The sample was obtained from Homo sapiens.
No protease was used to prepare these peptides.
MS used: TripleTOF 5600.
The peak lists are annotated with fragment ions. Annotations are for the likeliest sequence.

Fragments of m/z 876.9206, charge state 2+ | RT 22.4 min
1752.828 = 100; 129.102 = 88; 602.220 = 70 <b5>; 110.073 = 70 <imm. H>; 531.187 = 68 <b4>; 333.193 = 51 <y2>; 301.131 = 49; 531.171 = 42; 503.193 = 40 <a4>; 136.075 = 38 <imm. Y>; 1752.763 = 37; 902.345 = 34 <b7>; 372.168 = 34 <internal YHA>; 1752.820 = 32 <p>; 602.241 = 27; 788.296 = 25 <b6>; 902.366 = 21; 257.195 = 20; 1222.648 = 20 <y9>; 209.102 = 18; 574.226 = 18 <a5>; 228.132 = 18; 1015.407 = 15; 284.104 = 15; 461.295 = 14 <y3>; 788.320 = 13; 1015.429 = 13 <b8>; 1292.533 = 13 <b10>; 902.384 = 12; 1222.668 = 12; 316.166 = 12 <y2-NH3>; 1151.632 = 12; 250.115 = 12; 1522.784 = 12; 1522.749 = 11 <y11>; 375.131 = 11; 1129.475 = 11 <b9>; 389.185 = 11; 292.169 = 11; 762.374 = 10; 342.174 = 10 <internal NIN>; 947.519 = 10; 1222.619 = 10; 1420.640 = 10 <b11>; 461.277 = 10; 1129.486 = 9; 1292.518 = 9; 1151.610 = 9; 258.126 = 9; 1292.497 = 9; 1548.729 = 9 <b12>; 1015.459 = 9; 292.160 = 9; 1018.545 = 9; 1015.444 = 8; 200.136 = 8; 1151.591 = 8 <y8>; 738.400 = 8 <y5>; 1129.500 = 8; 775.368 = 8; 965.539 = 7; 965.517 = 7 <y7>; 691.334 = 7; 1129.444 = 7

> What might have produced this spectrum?
1. DDYHAWNINYKKW: 99%

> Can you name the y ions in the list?
y2, y3, y5, y7, y8, y9 and y11.

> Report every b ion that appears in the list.
b4, b5, b6, b7, b8, b9, b10, b11 and b12.

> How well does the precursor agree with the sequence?
Taking 876.9101 as the calculated m/z, the error equals +12.0 ppm.

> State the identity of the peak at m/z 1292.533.
Assignment for m/z 1292.533: b10, i.e. the first 10 residues (DDYHAWNINY), charge 1+.